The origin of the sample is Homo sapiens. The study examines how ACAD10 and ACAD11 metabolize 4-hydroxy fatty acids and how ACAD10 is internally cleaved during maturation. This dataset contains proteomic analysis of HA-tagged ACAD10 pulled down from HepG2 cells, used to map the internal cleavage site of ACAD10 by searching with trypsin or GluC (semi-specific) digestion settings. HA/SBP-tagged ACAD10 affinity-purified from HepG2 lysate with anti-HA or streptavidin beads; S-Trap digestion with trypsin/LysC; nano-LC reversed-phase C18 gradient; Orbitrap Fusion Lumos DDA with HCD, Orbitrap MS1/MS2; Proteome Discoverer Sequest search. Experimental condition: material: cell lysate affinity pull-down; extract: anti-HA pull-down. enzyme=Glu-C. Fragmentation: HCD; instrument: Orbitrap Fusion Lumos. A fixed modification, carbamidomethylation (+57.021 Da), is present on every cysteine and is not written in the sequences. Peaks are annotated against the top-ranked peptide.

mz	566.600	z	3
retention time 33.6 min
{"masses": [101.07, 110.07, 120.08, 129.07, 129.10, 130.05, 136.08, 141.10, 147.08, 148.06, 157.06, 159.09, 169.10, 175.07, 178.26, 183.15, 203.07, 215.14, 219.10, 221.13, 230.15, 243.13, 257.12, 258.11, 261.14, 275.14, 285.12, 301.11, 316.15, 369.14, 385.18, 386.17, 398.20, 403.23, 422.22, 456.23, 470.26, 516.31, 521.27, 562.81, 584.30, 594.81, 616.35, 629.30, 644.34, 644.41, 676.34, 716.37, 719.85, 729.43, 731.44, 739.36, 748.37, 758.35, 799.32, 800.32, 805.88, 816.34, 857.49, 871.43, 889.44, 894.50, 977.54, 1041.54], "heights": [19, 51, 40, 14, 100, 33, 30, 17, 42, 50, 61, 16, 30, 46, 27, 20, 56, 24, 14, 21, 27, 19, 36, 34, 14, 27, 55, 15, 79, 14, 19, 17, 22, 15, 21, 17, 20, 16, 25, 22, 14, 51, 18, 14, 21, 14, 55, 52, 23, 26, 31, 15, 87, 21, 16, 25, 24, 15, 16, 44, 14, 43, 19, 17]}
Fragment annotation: y1 148.06 | y3 403.23 | y4 516.31 | y5 644.41 | y6 731.44 | y7 894.50 | y8 1041.54 | y8++ 521.27 | y9++ 594.81 | y10++ 676.34 | y11++ 719.85 | y12++ 748.37 | y13++ 805.88 | b2 203.07 | y1-H2O 130.05 | y8-CH4SO 977.54 | y9-CH4SO++ 562.81 | y10-CH4SO++ 644.34 | y12-CH4SO++ 716.37 | y12-H2O++ 739.36 | a2 175.07 | imm F 120.08 | imm Y 136.08
Suggested sequence: SDGSYFM(ox)YSKLRVE
Posterior probability: 99%
Modified residues: oxidation on M7 | Cleavages seen: 12 of 13 | Termini: one end was not made by the enzyme | Order taken from the database: R12-V13